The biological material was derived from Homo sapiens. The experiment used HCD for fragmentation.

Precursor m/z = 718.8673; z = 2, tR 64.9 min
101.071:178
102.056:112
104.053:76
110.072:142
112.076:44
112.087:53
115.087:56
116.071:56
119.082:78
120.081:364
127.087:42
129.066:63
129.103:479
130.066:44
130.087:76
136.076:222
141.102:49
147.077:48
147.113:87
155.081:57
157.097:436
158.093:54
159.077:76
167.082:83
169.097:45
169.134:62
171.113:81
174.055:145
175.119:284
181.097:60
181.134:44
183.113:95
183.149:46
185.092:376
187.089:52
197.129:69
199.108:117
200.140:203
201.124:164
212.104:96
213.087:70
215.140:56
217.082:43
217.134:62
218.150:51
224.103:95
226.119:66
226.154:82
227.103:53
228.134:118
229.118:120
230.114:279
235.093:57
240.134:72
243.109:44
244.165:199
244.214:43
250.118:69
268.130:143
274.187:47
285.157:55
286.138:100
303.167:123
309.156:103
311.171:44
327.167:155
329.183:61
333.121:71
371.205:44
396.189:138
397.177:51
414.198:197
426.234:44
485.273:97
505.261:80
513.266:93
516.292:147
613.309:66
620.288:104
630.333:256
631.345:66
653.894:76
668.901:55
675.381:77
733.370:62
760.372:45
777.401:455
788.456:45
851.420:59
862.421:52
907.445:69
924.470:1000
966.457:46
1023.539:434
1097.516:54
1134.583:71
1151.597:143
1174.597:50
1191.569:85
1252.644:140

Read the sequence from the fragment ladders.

The 2+ precursor at m/z 718.8673 corresponds to a neutral mass of 1435.720 Da.

y ions read from the C-terminal end; the starting point is water plus a proton (19.018):
y1 175.119: +156.101 = R
y2 274.187: +99.068 = V
y 516.292: +242.105 = possibly N + Q
y 630.333: +114.041 = N
y 777.401: +147.068 = F
y 924.470: +147.069 = F
y 1023.539: +99.069 = V
y 1151.597: +128.058 = Q
y 1252.644: +101.047 = T
Between the last y ion and the whole peptide (MH+): 184.08 = possibly P + S

Reading from the N-terminal end, the b series starts at a proton (1.007):
b2 185.092: +184.085 = possibly P + S
b3 286.138: +101.046 = T
b4 414.198: +128.060 = Q
b5 513.266: +99.068 = V

The steps fix {184.085}TQVFFN{242.105}VR, where a mass stands for residues that they leave open.

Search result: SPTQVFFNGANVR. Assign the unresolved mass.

SP accounts for the 184.085 gap (calc. 184.085).
GAN accounts for the 242.105 gap (calc. 242.102).
Its calculated mass is 1435.721 Da, and the precursor gives 1435.720.

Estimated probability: 99%
Fragment matches:
| m/z | ion |
|---|---|
| 101.07 | immonium Q |
| 112.09 | immonium R-NH3 |
| 120.08 | immonium F |
| 129.07 | int GA |
| 157.10 | a2 |
| 158.09 | y1-NH3 |
| 167.08 | b2-H2O |
| 171.11 | int PT-CO |
| 175.12 | y1 |
| 181.10 | int PT-H2O |
| 185.09 | b2 |
| 199.11 | int PT |
| 200.14 | int QV-CO |
| 212.10 | int TQ-H2O |
| 228.13 | int QV |
| 230.11 | int TQ |
| 243.11 | int NGA |
| 268.13 | b3-H2O |
| 274.19 | y2 |
| 285.16 | int ANV |
| 286.14 | b3 |
| 309.16 | int PTQ-H2O |
| 311.17 | int TQV-H2O |
| 327.17 | int PTQ |
| 329.18 | int TQV |
| 371.21 | y3-NH3 |
| 396.19 | b4-H2O |
| 397.18 | b4-NH3 |
| 414.20 | b4 |
| 426.23 | int PTQV |
| 485.27 | a5 |
| 513.27 | b5 |
| 516.29 | y5 |
| 613.31 | y6-NH3 |
| 630.33 | y6 |
| 760.37 | y7-NH3 |
| 777.40 | y7 |
| 907.45 | y8-NH3 |
| 924.47 | y8 |
| 1023.54 | y9 |
| 1151.60 | y10 |
| 1252.64 | y11 |